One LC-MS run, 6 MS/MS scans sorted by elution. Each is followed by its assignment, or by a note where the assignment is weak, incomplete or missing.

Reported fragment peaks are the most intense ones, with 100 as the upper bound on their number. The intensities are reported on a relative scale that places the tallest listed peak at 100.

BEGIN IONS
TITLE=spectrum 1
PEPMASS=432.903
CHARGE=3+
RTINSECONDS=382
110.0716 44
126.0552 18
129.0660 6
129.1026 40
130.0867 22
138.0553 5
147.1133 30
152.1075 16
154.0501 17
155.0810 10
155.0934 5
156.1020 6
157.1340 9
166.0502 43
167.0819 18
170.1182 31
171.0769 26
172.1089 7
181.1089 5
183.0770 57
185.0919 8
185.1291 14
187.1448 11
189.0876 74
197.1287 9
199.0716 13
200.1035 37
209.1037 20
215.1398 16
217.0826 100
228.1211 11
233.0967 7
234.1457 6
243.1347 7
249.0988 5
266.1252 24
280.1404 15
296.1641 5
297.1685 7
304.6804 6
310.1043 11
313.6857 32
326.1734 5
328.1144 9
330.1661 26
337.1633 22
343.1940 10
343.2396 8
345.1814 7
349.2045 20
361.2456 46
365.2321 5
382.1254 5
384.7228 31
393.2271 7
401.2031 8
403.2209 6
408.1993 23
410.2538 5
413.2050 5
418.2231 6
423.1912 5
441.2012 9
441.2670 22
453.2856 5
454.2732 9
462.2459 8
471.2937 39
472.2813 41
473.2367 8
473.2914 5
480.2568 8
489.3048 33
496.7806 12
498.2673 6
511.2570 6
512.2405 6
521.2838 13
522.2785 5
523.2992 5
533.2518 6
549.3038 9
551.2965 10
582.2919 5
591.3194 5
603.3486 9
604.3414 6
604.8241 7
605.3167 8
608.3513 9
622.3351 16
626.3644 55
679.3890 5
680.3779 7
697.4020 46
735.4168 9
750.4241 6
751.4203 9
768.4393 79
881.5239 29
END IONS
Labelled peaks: 147.11 [y1 +K]; 361.25 [y2 +K[hydroxyisobutyryl]]; 489.30 [y3 +Q]; 626.36 [y4 +H]; 313.69 [y4²⁺]; 697.40 [y5 +A]; 349.20 [y5²⁺]; 768.44 [y6 +A]; 384.72 [y6²⁺]; 881.52 [y7 +L]; 441.27 [y7²⁺]; 549.30 [y9²⁺ +SE]; 200.10 [b2 +AQ]; 129.10 [y1-H2O]; 130.09 [y1-NH3]; 471.29 [y3-H2O]; 472.28 [y3-NH3]; 608.35 [y4-H2O]; 680.38 [y5-NH3]; 496.78 [y8-H2O²⁺]; 604.82 [y10-NH3²⁺]; 183.08 [b2-NH3]; 511.26 [b5-H2O]; 512.24 [b5-NH3]; 582.29 [b6-H2O]; 172.11 [a2]; 157.13 [int. LA-CO]; 181.11 [int. AH-CO]; 185.13 [int. LA]; 189.09 [int. SE-CO]; 199.07 [int. SE-H2O]; 209.10 [int. AH]; 215.14 [int. EL-CO]; 217.08 [int. SE]; 243.13 [int. EL]; 266.13 [int. HQ]; 280.14 [int. AAH]; 330.17 [int. SEL]; 337.16 [int. AHQ]; 393.23 [int. LAAH]; 401.20 [int. SELA]; 408.20 [int. AAHQ]; 480.26 [int. HQK[hydroxyisobutyryl]]; 551.30 [int. AHQK[hydroxyisobutyryl]]; 110.07 [Imm-H]
Matches:
  AQSELAAHQK[hydroxyisobutyryl]K (probable, 90%)
Molecular formula: C55H93N17O19
Intensity explained: 69%
Taxon: Mus musculus

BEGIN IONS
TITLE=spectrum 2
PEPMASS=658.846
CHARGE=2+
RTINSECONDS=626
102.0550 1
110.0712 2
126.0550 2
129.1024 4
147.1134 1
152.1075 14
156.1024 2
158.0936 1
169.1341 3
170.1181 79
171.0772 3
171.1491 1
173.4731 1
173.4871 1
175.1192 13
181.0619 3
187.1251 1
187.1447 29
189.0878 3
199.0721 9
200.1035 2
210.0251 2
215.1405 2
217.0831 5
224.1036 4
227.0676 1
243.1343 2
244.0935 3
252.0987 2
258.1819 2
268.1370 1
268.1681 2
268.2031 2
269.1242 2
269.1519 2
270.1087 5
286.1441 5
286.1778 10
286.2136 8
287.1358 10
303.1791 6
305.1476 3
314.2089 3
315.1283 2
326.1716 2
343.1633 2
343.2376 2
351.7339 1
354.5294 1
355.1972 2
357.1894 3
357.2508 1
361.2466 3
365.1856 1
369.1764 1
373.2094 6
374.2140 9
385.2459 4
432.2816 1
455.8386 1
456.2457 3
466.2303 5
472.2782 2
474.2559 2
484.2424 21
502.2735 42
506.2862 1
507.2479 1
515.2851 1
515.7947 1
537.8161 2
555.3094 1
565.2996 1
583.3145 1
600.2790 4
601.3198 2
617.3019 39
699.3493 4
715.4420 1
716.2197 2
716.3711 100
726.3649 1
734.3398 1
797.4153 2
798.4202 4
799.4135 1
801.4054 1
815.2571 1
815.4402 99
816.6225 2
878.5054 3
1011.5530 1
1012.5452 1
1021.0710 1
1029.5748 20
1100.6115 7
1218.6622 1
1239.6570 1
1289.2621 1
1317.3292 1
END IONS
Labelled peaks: 175.12 [y1 +R]; 303.18 [y2 +Q]; 374.21 [y3 +A]; 502.27 [y4 +Q]; 617.30 [y5 +D]; 716.37 [y6 +V]; 815.44 [y7 +V]; 1029.57 [y8 +K[hydroxyisobutyryl]]; 515.29 [y8²⁺]; 1100.61 [y9 +A]; 217.08 [b2 +ES]; 601.32 [b5 +AK[hydroxyisobutyryl]V]; 158.09 [y1-NH3]; 357.19 [y3-NH3]; 600.28 [y5-NH3]; 699.35 [y6-NH3]; 798.42 [y7-NH3]; 1011.55 [y8-H2O]; 1012.55 [y8-NH3]; 506.29 [y8-H2O²⁺]; 199.07 [b2-H2O]; 270.11 [b3-H2O]; 484.24 [b4-H2O]; 583.31 [b5-H2O]; 797.42 [b7-H2O]; 102.06 [a1]; 189.09 [a2]; 200.10 [int. QA]; 244.09 [int. DQ]; 258.18 [int. AK[hydroxyisobutyryl]-CO]; 286.18 [int. AK[hydroxyisobutyryl]]; 286.21 [int. K[hydroxyisobutyryl]V-CO]; 314.21 [int. K[hydroxyisobutyryl]V]; 315.13 [int. DQA]; 343.16 [int. VDQ]; 355.20 [int. SAK[hydroxyisobutyryl]-H2O]; 373.21 [int. SAK[hydroxyisobutyryl]]; 385.25 [int. AK[hydroxyisobutyryl]V]; 472.28 [int. SAK[hydroxyisobutyryl]V]
Matches:
  ESAK[hydroxyisobutyryl]VVDQAQR (probable, 90%)
Molecular formula: C54H93N17O21
Intensity explained: 65%
Taxon: Mus musculus

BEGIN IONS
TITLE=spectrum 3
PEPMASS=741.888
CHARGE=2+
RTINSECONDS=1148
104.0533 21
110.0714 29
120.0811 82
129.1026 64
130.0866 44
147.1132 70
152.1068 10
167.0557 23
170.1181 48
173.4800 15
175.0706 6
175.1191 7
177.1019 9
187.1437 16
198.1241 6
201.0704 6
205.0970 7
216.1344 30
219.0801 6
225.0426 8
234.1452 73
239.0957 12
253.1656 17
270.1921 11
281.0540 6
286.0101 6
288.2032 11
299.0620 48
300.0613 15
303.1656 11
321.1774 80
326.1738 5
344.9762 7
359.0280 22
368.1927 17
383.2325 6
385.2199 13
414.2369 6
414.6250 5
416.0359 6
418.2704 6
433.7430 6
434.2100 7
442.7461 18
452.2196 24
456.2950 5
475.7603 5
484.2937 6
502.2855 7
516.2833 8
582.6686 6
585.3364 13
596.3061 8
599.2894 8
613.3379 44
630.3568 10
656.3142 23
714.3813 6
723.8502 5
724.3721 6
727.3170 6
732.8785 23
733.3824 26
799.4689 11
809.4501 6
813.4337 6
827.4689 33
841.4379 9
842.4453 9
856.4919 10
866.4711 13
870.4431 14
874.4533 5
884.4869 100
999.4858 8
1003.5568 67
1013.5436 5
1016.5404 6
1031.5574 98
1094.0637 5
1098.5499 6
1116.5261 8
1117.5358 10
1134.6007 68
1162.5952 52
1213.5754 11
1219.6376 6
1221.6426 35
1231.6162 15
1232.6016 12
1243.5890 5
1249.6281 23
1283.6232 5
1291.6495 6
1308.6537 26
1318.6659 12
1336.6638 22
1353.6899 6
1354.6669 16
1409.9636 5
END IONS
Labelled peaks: 147.11 [y1 +K]; 234.15 [y2 +S]; 321.18 [y3 +S]; 452.22 [y4 +M]; 599.29 [y5 +F]; 656.31 [y6 +G]; 870.44 [y7 +K[hydroxyisobutyryl]]; 999.49 [y8 +E]; 1098.55 [y9 +V]; 1213.58 [y10 +D]; 270.19 [b2 +LR]; 385.22 [b3 +D]; 484.29 [b4 +V]; 613.34 [b5 +E]; 827.47 [b6 +K[hydroxyisobutyryl]]; 414.24 [b6²⁺]; 884.49 [b7 +G]; 442.75 [b7²⁺]; 1031.56 [b8 +F]; 516.28 [b8²⁺]; 1162.60 [b9 +M]; 1249.63 [b10 +S]; 1336.66 [b11 +S]; 129.10 [y1-H2O]; 130.09 [y1-NH3]; 216.13 [y2-H2O]; 303.17 [y3-H2O]; 434.21 [y4-H2O]; 253.17 [b2-NH3]; 368.19 [b3-NH3]; 596.31 [b5-NH3]; 809.45 [b6-H2O]; 866.47 [b7-H2O]; 433.74 [b7-H2O²⁺]; 1013.54 [b8-H2O]; 1231.62 [b10-H2O]; 1232.60 [b10-NH3]; 1318.67 [b11-H2O]; 456.30 [a4]; 585.34 [a5]; 799.47 [a6]; 856.49 [a7]; 1003.56 [a8]; 1134.60 [a9]; 1221.64 [a10]; 732.88 [precursor-H2O²⁺]; 733.38 [precursor-NH3²⁺]; 175.07 [int. SS]; 177.10 [int. GF-CO]; 201.07 [int. MS-H2O]; 205.10 [int. GF]; 219.08 [int. MS]; 104.05 [Imm-M]; 120.08 [Imm-F]
Matches:
  LRDVEK[hydroxyisobutyryl]GFMSSK (probable, 90%)
Molecular formula: C64H107N17O21S
Intensity explained: 74%
Taxon: Mus musculus

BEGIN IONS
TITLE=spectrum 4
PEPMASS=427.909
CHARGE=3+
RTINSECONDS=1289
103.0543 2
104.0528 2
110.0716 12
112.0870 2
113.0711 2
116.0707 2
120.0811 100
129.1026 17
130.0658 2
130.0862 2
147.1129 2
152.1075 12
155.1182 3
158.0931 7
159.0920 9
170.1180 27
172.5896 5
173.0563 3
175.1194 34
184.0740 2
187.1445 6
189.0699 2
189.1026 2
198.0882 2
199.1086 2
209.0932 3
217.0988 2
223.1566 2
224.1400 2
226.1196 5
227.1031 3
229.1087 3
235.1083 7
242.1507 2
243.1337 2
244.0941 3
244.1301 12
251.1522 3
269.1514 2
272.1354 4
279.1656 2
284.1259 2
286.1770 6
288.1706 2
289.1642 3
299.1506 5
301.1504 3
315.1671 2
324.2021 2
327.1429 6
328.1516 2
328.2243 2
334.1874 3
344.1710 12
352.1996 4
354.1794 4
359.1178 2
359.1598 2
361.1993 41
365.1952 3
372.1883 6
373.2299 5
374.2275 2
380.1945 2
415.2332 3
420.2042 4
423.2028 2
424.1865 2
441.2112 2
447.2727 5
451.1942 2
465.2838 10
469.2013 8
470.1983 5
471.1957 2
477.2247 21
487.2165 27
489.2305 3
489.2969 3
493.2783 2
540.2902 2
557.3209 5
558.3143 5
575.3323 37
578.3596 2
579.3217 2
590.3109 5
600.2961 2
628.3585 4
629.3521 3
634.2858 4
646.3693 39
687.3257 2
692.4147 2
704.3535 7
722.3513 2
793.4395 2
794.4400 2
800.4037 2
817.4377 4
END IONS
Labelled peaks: 175.12 [y1 +R]; 289.16 [y2 +N]; 420.20 [y3 +M]; 477.22 [y4 +G]; 590.31 [y5 +L]; 704.35 [y6 +N]; 817.44 [y7 +L]; 328.22 [b2 +LK[hydroxyisobutyryl]]; 465.28 [b3 +H]; 692.41 [b5 +LN]; 158.09 [y1-NH3]; 272.14 [y2-NH3]; 687.33 [y6-NH3]; 344.17 [y6-NH3²⁺]; 800.40 [y7-NH3]; 447.27 [b3-H2O]; 224.14 [b3-H2O²⁺]; 365.20 [int. HLN]; 104.05 [Imm-M]; 110.07 [Imm-H]; 112.09 [Imm-R-NH3]
Matches:
  LK[hydroxyisobutyryl]HLNLGMNR (probable, 85%)
  something else (outside chance, 15%)
Molecular formula: C55H96N18O15S
Intensity explained: 21%
Taxon: Mus musculus

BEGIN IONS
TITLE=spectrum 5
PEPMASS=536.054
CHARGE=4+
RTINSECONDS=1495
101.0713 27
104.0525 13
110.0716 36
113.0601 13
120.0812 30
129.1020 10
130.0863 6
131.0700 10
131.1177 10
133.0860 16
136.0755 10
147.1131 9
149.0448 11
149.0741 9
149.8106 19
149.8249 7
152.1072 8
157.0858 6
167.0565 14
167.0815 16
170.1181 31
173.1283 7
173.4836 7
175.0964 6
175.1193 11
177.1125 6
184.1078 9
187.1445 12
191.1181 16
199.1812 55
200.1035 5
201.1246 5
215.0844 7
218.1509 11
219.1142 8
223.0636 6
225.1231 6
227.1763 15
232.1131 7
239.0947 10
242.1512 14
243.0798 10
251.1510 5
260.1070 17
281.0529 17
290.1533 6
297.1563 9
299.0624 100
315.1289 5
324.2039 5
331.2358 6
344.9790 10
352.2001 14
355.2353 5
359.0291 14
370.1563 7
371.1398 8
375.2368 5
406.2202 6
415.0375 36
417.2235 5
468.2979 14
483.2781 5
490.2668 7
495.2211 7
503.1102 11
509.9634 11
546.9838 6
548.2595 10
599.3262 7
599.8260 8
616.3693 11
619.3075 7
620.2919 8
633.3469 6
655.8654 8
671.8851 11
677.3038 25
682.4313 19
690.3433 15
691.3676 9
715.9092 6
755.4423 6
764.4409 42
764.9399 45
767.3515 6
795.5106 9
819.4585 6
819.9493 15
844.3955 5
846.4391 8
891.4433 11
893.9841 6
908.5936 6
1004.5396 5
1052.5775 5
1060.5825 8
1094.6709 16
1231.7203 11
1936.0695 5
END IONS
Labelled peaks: 147.11 [y1 +K]; 218.15 [y2 +A]; 331.24 [y3 +L]; 468.30 [y4 +H]; 682.43 [y5 +K[hydroxyisobutyryl]]; 795.51 [y6 +I]; 908.59 [y7 +I]; 1094.67 [y9 +GE]; 1231.72 [y10 +H]; 616.37 [y10²⁺]; 715.91 [y12²⁺ +AQ]; 764.44 [y13²⁺ +P]; 509.96 [y13³⁺]; 893.98 [y15²⁺ +MQ]; 227.18 [b2 +LL]; 355.24 [b3 +Q]; 129.10 [y1-H2O]; 130.09 [y1-NH3]; 201.12 [y2-NH3]; 671.89 [y11-NH3²⁺]; 755.44 [y13-H2O²⁺]; 819.46 [y14-H2O²⁺]; 819.95 [y14-NH3²⁺]; 199.18 [a2]; 297.16 [int. QPA]; 101.07 [Imm-Q]; 104.05 [Imm-M]; 110.07 [Imm-H]; 764.94 [y13²⁺ isotope]
Matches:
  LLQMQPAQHGEIIK[hydroxyisobutyryl]HLAK (probable, 90%)
Molecular formula: C96H161N27O26S
Intensity explained: 35%
Taxon: Mus musculus

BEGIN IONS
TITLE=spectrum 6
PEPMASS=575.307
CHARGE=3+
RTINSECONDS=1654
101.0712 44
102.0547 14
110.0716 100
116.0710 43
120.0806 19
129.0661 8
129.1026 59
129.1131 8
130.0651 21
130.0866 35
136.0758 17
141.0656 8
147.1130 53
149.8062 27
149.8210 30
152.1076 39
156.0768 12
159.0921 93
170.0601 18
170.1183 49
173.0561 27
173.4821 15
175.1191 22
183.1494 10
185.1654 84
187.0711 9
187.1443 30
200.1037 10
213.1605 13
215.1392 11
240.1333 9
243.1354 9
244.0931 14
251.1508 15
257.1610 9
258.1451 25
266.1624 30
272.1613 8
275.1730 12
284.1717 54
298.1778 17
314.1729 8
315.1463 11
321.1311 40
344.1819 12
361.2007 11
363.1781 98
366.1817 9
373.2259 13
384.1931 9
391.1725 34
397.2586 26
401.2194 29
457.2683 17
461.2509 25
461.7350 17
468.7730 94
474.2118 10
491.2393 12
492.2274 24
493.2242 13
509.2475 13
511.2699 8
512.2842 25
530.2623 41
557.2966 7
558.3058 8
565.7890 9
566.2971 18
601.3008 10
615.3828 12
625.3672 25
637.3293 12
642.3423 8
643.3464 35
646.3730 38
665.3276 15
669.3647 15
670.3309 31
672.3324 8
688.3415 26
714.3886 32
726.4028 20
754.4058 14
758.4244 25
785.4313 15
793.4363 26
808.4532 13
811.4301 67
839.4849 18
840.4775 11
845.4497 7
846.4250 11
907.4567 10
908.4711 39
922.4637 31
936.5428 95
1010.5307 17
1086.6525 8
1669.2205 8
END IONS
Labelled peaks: 147.11 [y1 +K]; 284.17 [y2 +H]; 397.26 [y3 +L]; 512.28 [y4 +D]; 625.37 [y5 +L]; 754.41 [y6 +E]; 811.43 [y7 +G]; 1010.53 [y9 +AQ]; 401.22 [b2 +WK[hydroxyisobutyryl]]; 530.26 [b3 +E]; 643.35 [b4 +L]; 714.39 [b5 +A]; 785.43 [b6 +A]; 129.10 [y1-H2O]; 130.09 [y1-NH3]; 266.16 [y2-H2O]; 922.46 [y8-NH3]; 461.25 [y8-H2O²⁺]; 461.74 [y8-NH3²⁺]; 384.19 [b2-NH3]; 373.23 [a2]; 314.17 [int. ELA]; 457.27 [int. K[hydroxyisobutyryl]EL]; 101.07 [Imm-Q]; 102.05 [Imm-E]; 110.07 [Imm-H]; 159.09 [Imm-W]
Matches:
  WK[hydroxyisobutyryl]ELAAQGELDLHK (favoured, 80%)
  something else (outside chance, 20%)

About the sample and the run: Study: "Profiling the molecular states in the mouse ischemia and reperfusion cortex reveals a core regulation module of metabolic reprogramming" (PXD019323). Sample species: Mus musculus. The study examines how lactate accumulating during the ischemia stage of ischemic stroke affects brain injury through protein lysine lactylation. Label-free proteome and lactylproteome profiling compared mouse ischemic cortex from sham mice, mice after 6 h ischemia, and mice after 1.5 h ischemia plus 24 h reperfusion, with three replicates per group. Cleaved with trypsin. The mass spectrometer used was Q Exactive Plus, with HCD as the fragmentation method.